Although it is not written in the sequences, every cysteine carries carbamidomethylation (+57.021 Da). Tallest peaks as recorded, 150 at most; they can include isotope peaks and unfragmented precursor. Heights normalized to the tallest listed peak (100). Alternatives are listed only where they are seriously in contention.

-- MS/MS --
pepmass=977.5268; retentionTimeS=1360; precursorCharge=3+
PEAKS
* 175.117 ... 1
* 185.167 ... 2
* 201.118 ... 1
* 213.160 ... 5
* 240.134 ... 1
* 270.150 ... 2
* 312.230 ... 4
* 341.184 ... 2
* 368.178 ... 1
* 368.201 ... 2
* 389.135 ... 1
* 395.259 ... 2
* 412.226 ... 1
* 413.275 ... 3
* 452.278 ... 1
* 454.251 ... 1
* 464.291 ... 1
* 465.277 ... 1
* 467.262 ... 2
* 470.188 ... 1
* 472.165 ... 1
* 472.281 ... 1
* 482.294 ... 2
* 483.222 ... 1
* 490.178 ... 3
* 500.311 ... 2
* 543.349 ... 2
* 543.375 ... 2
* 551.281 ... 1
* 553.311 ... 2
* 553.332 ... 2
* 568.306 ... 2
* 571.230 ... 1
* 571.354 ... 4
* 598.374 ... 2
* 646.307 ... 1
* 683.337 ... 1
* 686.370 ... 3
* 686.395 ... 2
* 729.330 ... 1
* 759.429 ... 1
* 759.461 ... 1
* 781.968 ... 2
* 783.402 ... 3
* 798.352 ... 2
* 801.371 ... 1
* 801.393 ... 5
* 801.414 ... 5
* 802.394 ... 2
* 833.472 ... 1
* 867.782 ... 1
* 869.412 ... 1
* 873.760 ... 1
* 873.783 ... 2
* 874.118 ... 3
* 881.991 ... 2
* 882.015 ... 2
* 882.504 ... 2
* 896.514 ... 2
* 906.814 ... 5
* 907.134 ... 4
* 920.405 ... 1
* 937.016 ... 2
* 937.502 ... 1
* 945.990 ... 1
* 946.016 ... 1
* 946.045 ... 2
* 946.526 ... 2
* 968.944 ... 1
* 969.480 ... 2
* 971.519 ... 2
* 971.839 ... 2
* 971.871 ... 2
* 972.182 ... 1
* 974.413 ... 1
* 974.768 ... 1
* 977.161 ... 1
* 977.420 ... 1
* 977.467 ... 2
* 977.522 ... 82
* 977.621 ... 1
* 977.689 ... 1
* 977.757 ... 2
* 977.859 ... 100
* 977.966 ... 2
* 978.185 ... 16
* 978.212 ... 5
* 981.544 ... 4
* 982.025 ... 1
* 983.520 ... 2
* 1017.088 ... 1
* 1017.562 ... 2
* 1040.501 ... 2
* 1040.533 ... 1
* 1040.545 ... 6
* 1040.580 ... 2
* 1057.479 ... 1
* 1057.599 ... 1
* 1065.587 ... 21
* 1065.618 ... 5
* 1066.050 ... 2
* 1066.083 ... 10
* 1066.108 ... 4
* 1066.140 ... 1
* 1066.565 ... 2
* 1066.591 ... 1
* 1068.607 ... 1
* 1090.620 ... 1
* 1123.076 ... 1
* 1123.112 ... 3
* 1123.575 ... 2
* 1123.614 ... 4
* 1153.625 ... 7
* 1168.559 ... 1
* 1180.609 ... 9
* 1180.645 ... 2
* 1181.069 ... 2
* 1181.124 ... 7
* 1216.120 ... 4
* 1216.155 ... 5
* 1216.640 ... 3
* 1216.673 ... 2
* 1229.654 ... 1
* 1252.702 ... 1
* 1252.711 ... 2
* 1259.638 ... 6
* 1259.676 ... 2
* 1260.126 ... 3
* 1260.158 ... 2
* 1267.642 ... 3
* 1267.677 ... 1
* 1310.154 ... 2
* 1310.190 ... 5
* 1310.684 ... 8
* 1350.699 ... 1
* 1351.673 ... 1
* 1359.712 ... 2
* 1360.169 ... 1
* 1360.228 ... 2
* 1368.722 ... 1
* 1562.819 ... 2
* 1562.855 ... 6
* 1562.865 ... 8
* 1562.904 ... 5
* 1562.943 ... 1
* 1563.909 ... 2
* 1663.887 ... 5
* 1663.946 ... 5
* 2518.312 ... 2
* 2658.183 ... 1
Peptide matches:
#1 VLVTSADDPAAQVTPNVVIGSHTDLAALR: very strong, 99%
Modifications: none
Molecular formula: C127H212N36O43
Monoisotopic mass: 2929.5509 Da
Intensity explained: 44%
Bond coverage: 18 of 28
Observed mass: 2929.559 Da
Stretches of unproven order: V1-L2, P9-A10, P15-V17, I19-G20, S21-H22, T23-D24, L25-L28
Matched peaks: 175.117 y(1), 543.349 y(5), 759.429 y(7), 983.520 y(9), 1153.625 y(11), 1252.702 y(12), 1562.865 y(15), 1663.887 y(16), 881.991 y(17)++, 946.016 y(18)++, 981.544 y(19)++, 1065.587 y(21)++, 1123.112 y(22)++, 1180.609 y(23)++, 1216.120 y(24)++, 2518.312 y(25), 1259.638 y(25)++, 1310.154 y(26)++, 873.783 y(26)+++, 1359.712 y(27)++, 213.160 b(2), 312.230 b(3), 413.275 b(4), 500.311 b(5), 571.354 b(6), 686.370 b(7), 801.393 b(8), 969.480 b(10), 1040.545 b(11), 1168.559 b(12), 1267.642 b(13), 1368.722 b(14), 568.306 y(11)-H2O++, 937.016 y(18)-H2O++, 937.502 y(18)-NH3++, 395.259 b(4)-H2O, 482.294 b(5)-H2O, 553.332 b(6)-H2O, 783.402 b(8)-H2O, 1350.699 b(14)-H2O, 1351.673 b(14)-NH3, 185.167 a(2), 971.519 precursor-H2O+++, 971.839 precursor-NH3+++, 977.522 precursor+++, 240.134 int. PAA, 467.262 int. PAAQV, 802.394 b(8) M+1, 874.118 y(26)+++ M+1, 1066.083 y(21)++ M+1, 1123.614 y(22)++ M+1

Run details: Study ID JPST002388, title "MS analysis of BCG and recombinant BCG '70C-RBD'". Sample conditions: organism: Mycobacterium bovis BCG; medium: Sauton medium; extract: SDS-PAGE gel band, in-gel trypsin digest. The proteins had been digested by trypsin. Run on TripleTOF 5600.